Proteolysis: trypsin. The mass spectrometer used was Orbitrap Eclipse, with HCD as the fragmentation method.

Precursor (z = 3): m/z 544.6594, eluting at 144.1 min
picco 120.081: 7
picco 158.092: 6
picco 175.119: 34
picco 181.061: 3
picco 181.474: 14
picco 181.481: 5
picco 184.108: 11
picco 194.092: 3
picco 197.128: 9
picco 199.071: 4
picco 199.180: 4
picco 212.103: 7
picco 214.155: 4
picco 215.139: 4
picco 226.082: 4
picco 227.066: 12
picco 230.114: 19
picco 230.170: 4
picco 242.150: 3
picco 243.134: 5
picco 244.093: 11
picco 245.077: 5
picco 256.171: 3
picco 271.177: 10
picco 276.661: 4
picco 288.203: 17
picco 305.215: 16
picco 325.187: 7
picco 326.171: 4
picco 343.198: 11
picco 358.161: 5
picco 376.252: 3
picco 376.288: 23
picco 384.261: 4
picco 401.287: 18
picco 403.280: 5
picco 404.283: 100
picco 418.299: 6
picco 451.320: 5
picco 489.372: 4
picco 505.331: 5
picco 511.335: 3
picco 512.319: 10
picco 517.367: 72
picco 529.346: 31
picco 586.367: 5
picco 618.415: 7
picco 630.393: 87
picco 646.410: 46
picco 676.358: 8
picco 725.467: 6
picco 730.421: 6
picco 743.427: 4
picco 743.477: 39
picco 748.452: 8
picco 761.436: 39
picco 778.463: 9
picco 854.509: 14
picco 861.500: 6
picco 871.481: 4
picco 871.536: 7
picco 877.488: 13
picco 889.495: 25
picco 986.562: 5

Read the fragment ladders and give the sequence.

The neutral mass is 1630.956 Da for the 3+ precursor at m/z 544.6594.

y series, read from the C-terminus, starting from water plus a proton (19.018):
y1 175.119: +156.101 = R
y2 288.203: +113.084 = L/I
y3 401.287: +113.084 = L/I
y4 529.346: +128.059 = Q
y5 630.393: +101.047 = T
y6 743.477: +113.084 = L/I
y7 871.536: +128.059 = Q
y8 986.562: +115.026 = D
Beyond the last y ion, up to the whole peptide (MH+): 645.40 = a gap of unknown composition

Reading from the N-terminal end, the b series starts at a proton (1.007):
b1 404.283: +403.276 = V with the terminal +304.21
b2 517.367: +113.084 = L/I
b3 646.410: +129.043 = E
b4 761.436: +115.026 = D
b5 889.495: +128.059 = Q

For the matched peptide, (tmtpro)-VLEDQLTQILR, the calculated mass is 1630.958 Da. The mass differences alone cannot distinguish L from I.

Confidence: secure
Fragment ions:
- b1, 404.28
- y5, 630.39
- b2, 517.37
- b3, 646.41
- y6, 743.48
- b4, 761.44
- y1, 175.12
- y4, 529.35
- b5, 889.50
- a1, 376.29
- int(TQ), 230.11
- y3, 401.29
- y2, 288.20
- intact tag, 305.22
- y7-NH3, 854.51
- int(ED-H2O), 227.07
- int(DQ), 244.09
- int(QLT), 343.20
- y4-NH3, 512.32
- y2-NH3, 271.18
- int(LT-H2O), 197.13
- y7, 871.54
- int(QLT-H2O), 325.19
- int(TQ-H2O), 212.10
- a3, 618.42
- y1-NH3, 158.09
- a5, 861.50
- y6-H2O, 725.47
- y8, 986.56
- int(ED), 245.08
- int(LED), 358.16
- int(LE), 243.13
- a2, 489.37
- int(LT), 215.14
- y3-NH3, 384.26
- int(QL-CO), 214.16
- b4-H2O, 743.43
- b5-H2O, 871.48
- y4-H2O, 511.34
- int(QL), 242.15